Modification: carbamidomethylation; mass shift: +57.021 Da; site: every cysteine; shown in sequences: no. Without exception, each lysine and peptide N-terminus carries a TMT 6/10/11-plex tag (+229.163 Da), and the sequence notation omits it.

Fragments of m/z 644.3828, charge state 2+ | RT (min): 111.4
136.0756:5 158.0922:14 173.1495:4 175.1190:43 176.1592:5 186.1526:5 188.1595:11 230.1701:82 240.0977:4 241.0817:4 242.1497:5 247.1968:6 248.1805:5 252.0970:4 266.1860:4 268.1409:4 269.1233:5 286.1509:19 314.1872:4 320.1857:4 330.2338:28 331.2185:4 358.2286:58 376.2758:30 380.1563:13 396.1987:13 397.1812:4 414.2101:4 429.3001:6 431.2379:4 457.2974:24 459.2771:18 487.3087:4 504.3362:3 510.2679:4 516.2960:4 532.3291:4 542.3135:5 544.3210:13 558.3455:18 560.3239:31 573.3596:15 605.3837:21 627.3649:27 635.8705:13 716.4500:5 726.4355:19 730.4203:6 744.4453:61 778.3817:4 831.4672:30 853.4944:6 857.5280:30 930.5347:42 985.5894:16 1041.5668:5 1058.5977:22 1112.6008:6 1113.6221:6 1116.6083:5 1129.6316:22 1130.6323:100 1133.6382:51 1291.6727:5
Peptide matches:
1. QVTSVLQQR - very high, 99%
Modified residues: only the fixed ones; Formula: C52[13C]4H99N16[15N]O17; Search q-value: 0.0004; Source protein: Nostrin (NOSTRIN, Q8IVI9); Observed mass: 1286.751 Da
What each peak is: 175.12 (y(1)), 431.24 (y(3)), 544.32 (y(4)), 730.42 (y(6)), 831.47 (y(7)), 930.53 (y(8)), 358.23 (b(1)), 457.30 (b(2)), 558.35 (b(3)), 744.45 (b(5)), 857.53 (b(6)), 985.59 (b(7)), 158.09 (y(1)-NH3), 286.15 (y(2)-NH3), 414.21 (y(3)-NH3), 627.36 (b(4)-H2O), 726.44 (b(5)-H2O), 330.23 (a(1)), 429.30 (a(2)), 716.45 (a(5)), 635.87 (p-NH3²⁺), 242.15 (internal LQ), 230.17 (whole tag)

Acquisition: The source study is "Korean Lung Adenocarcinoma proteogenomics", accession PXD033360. organism=Homo sapiens. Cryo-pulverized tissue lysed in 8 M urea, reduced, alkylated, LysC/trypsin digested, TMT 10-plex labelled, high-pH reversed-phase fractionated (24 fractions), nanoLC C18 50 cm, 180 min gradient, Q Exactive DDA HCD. Conditions of this sample: material: lung tissue; clinical group: never-smoker lung adenocarcinoma without EGFR or ALK alteration; extract: tryptic peptides, high-pH reversed-phase fraction, global proteome; fraction: 1. The protein sample was treated with trypsin for digestion. Instrument: Q Exactive, HCD.